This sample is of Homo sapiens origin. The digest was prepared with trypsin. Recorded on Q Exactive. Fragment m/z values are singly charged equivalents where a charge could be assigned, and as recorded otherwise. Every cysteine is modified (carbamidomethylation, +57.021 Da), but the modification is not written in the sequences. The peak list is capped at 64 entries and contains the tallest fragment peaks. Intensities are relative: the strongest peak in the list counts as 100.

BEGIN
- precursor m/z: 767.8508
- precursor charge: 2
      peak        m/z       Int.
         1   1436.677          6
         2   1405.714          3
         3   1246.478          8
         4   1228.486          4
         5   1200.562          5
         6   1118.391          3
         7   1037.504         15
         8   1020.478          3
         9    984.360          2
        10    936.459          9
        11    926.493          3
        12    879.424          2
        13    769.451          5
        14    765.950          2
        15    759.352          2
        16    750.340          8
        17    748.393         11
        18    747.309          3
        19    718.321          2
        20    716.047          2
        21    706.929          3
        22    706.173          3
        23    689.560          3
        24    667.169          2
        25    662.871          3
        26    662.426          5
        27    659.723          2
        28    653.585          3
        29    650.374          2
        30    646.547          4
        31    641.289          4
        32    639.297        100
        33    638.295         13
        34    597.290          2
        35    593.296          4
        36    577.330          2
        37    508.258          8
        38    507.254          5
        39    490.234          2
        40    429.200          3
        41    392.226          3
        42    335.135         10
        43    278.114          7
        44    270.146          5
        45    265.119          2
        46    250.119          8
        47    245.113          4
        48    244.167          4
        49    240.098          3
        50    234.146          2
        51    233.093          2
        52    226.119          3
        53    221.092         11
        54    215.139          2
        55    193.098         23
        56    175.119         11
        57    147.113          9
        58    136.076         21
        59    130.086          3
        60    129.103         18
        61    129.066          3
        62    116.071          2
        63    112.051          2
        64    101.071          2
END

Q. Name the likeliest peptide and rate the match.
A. GYNYTGMGNSTNKK (very strong)

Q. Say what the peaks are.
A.
y1-H2O	129.10
y1-NH3	130.09
immonium Y	136.08
y1	147.11
a2	193.10
b2	221.09
b3	335.14
y5	577.33
y7	748.39
y9	936.46
y10-NH3	1020.48
y10	1037.50
y11	1200.56

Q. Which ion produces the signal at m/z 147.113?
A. Identity of m/z 147.113: y1 - the last residue (K), charge 1+.

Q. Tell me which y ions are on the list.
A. y1, y5, y7, y9, y10 and y11.

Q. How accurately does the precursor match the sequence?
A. Theoretical m/z = 767.8514, thus error = -0.7 ppm.

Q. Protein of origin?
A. ATP-dependent RNA helicase A (DHX9, Q08211), residues 42 to 55.